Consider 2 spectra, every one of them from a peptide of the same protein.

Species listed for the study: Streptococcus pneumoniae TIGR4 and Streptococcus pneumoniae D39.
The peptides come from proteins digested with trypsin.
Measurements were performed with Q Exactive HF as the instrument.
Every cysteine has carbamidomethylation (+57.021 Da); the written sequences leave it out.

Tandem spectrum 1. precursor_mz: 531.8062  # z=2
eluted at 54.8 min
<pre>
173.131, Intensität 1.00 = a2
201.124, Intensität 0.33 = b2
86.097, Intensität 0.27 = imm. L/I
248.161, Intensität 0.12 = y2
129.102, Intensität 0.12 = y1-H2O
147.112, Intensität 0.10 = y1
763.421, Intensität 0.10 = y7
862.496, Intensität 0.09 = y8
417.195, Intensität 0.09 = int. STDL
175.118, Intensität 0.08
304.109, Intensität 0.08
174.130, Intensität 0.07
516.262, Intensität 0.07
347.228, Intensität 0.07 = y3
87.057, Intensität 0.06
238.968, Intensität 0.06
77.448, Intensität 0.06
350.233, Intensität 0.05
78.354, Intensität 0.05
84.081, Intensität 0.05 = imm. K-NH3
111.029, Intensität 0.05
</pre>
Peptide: SIVSTDLVTK (confidence 99%)

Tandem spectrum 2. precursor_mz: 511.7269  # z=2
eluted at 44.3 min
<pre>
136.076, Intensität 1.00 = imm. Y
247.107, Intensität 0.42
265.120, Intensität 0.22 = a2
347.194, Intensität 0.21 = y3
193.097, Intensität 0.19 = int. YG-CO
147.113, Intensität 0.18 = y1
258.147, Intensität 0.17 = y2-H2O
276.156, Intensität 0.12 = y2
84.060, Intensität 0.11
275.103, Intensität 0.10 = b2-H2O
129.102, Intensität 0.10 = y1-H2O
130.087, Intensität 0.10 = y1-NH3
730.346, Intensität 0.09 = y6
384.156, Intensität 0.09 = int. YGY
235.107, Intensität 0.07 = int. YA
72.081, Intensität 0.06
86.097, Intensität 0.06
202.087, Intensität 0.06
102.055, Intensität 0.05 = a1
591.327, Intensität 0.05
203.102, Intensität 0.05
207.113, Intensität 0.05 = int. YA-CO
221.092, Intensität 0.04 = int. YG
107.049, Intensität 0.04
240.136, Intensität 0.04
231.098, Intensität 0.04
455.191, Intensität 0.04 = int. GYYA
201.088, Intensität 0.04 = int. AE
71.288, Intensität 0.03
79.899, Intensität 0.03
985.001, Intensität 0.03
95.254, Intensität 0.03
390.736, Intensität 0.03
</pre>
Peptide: EYGYYAEK (confidence 95%)

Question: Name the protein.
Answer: Phosphoglucomutase (pgm, A0A0H2ZN08, Streptococcus pneumoniae).

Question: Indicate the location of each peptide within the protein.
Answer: SIVSTDLVTK (355-364), EYGYYAEK (450-457).

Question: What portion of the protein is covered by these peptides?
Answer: In residues: 18 of 572, or 3%.